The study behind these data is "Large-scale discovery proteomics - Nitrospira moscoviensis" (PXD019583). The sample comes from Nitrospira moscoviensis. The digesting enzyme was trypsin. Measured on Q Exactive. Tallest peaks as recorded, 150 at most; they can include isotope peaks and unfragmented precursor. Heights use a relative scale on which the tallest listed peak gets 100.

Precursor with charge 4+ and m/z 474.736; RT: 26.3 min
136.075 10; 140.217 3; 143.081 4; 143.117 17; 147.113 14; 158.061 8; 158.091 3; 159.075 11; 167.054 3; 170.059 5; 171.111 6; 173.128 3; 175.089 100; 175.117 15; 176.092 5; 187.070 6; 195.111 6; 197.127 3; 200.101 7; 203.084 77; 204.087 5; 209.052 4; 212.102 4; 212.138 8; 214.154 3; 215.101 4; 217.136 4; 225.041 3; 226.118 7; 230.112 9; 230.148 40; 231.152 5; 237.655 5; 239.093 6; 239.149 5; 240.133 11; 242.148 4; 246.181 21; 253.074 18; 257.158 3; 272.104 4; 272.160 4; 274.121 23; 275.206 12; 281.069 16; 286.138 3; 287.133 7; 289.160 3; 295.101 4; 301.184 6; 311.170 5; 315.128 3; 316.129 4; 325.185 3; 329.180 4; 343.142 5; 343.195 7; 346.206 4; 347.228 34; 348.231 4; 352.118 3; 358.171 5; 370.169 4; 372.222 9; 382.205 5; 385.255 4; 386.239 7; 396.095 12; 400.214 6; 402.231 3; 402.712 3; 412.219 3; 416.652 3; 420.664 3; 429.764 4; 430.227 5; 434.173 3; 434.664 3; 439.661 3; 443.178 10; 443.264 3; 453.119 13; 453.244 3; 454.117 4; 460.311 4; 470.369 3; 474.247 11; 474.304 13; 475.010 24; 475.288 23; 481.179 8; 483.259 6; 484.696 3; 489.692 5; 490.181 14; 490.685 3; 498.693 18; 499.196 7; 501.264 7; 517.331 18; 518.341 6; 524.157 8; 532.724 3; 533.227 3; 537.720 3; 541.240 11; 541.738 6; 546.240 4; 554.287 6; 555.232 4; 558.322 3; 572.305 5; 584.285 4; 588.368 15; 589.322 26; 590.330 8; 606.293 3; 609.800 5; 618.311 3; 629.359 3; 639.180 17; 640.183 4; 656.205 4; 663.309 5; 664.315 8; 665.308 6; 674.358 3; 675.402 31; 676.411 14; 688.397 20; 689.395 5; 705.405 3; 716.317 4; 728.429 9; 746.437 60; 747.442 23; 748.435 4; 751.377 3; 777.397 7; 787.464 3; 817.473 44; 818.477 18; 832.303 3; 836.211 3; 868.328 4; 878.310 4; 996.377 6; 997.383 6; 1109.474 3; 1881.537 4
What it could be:
* C[Pyro-carbamidomethyl]HDGADKTQIVVDAQKK: more likely than not
Measured neutral mass: 1894.915 Da
Fragment ions:
589.322  y5
688.397  y6
253.074  a2
498.693  b9(2+)
639.180  b6
281.069  b2
490.181  b9-NH3(2+)
147.113  y1
453.119  b4
275.206  y2
396.095  b3
541.240  b15(3+)
524.157  b5
590.330  y5+i
386.239  y3-NH3
343.195  int TQI
499.196  b9(2+)+i
996.377  b9
997.383  b9+i
237.655  y4(2+)
572.305  y5-NH3
689.395  y6+i
489.692  b9-H2O(2+)
385.255  y3-H2O
555.232  b10(2+)
868.328  b8
640.183  b6+i
315.128  int DAQ
787.464  y7
1109.474  b10
490.685  b9-NH3(2+)+i
286.138  int VDA
434.664  b8(2+)
325.185  int TQI-H2O